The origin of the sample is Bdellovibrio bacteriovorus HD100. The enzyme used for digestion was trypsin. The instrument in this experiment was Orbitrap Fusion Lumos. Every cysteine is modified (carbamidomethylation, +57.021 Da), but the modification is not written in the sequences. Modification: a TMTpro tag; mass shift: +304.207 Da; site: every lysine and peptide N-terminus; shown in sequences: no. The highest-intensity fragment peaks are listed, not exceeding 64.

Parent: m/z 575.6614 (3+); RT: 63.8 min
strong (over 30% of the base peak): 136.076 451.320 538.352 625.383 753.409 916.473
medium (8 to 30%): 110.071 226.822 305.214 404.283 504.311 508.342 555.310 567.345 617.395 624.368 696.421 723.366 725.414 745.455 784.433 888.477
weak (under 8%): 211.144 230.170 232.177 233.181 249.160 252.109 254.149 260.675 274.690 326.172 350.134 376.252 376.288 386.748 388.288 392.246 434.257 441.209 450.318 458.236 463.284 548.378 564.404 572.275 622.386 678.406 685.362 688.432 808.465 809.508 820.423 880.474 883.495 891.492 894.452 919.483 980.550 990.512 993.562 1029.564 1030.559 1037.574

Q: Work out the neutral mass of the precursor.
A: 1723.962 Da, i.e. (m/z − 1.00728) × 3.

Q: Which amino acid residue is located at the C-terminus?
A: Lysine, written K.

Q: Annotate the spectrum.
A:
Y immonium	136.076
y2-H2O++	260.675
intact tag	305.214
internal YGE	350.134
a1+	376.288
b1+	404.283
y1+	451.320
y2+	538.352
b2+	567.345
b3+	624.368
y3+	625.383
y4-H2O+	678.406
y4+	696.421
a4+	725.414
b4+	753.409
y5+	809.508
a5+	888.477
b5+	916.473
b6+	1029.564
b6+ M+1	1030.559

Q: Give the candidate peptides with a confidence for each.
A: VYGEYLASSK [0.99]
Probable co-eluting peptide: AQLAGPVVLNPGER, charge 3, m/z 575.67; its peaks: y4+ 458.236, b2+ 504.311, y5+ 572.275, b3+ 617.395, y6+ 685.362, b4+ 688.432, b5+ 745.455, y7+ 784.433, y8+ 883.495, y9+ 980.550, y10+ 1037.574